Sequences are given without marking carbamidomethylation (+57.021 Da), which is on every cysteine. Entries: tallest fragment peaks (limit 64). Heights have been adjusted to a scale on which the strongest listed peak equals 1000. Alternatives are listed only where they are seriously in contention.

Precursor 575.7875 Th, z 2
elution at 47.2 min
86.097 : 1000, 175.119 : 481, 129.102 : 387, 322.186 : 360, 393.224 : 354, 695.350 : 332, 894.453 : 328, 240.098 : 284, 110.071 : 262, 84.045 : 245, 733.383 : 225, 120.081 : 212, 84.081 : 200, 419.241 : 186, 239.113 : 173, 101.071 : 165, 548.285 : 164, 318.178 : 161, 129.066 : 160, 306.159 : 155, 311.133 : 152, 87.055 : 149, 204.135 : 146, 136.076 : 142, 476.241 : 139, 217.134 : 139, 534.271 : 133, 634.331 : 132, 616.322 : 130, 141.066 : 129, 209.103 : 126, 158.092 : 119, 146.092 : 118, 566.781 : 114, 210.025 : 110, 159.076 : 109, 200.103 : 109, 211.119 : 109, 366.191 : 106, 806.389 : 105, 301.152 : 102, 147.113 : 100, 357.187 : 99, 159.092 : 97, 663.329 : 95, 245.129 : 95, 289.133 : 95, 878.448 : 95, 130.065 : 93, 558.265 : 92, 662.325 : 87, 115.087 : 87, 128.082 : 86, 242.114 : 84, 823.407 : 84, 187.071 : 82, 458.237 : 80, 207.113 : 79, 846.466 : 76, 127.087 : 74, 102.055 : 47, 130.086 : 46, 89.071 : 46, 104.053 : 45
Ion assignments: 84.045 imm. E-H2O, 86.097 imm. L/I, 101.071 a1, 102.055 imm. E, 104.053 imm. M, 120.081 imm. F, 158.092 y1-NH3, 175.119 y1, 200.103 int. QA, 217.134 int. LM-CO, 239.113 b2-H2O, 240.098 b2-NH3, 245.129 int. LM, 289.133 y2-NH3, 306.159 y2, 311.133 b3-NH3, 419.241 y3, 548.285 y4, 566.781 prec-H2O++, 695.350 y5, 806.389 y6-NH3, 823.407 y6, 894.453 y7
Potential peptides:
* QQAQFELMR (0.99)
Precursor error: +0.3 ppm | Cleavages seen: 7 of 8 | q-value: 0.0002 | Stretches of unproven order: none

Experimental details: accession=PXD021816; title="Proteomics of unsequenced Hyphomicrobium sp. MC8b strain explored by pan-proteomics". The sample comes from Hyphomicrobium sp. MC8b. Experimental condition: strain: MC8b; material: cells; medium: mineral minimal medium; time: exponential phase; genome: PRJEB40967. The proteins had been digested by trypsin. Run on Q Exactive HF.